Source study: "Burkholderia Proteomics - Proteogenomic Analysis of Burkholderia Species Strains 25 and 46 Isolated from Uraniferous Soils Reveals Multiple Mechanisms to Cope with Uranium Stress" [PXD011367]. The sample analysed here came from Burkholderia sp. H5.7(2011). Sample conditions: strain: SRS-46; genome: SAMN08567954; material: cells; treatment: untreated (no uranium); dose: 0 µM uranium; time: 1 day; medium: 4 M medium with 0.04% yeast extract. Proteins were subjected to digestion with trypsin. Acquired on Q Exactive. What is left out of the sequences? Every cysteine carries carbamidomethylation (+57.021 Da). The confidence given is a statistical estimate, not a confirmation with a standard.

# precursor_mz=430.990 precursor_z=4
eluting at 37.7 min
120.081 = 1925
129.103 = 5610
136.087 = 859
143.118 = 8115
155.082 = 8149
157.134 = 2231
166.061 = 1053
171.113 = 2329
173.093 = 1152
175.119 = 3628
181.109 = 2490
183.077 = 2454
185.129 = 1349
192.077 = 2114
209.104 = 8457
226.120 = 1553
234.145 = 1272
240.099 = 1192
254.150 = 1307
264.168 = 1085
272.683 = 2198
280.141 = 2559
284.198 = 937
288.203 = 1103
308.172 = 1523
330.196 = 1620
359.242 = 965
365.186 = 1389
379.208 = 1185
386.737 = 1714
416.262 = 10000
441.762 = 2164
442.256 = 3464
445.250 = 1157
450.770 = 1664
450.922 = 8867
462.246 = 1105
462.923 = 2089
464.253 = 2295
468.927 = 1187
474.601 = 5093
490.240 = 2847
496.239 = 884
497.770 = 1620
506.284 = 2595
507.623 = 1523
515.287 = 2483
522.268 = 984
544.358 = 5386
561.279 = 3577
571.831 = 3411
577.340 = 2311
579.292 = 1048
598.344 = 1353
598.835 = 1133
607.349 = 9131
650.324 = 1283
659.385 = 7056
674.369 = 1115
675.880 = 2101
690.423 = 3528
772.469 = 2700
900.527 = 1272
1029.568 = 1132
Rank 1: EAVAHAIEQLDKGALR
How sure: 0.99
Cleavages seen: 14 of 15; Observed mass: 1719.931 Da; Order not fixed by the main ion series: E1-A2
Assignments: AV-28 internal at 143.118, AI-28 internal at 157.134, AV internal at 171.113, a2 at 173.093, y1 at 175.119, AH-28 internal at 181.109, b2-18 at 183.077, AI internal at 185.129, AH internal at 209.104, y5-17(2+) at 264.168, y5(2+) at 272.683, AHA internal at 280.141, y2 at 288.203, VAH internal at 308.172, y6(2+) at 330.196, y3 at 359.242, AVAH internal at 379.208, y7(2+) at 386.737, y4 at 416.262, y8-18(2+) at 441.762, y8-17(2+) at 442.256, y8(2+) at 450.770, y12(3+) at 450.922, y13(3+) at 474.601, b5-18 at 490.240, y9-18(2+) at 506.284, y14(3+) at 507.623, y9(2+) at 515.287, y5 at 544.358, b6-18 at 561.279, y10(2+) at 571.831, b6 at 579.292, y11-18(2+) at 598.344, y11-17(2+) at 598.835, y11(2+) at 607.349, y6 at 659.385, b7-18 at 674.369, y12(2+) at 675.880, y7 at 772.469, y8 at 900.527, y9 at 1029.568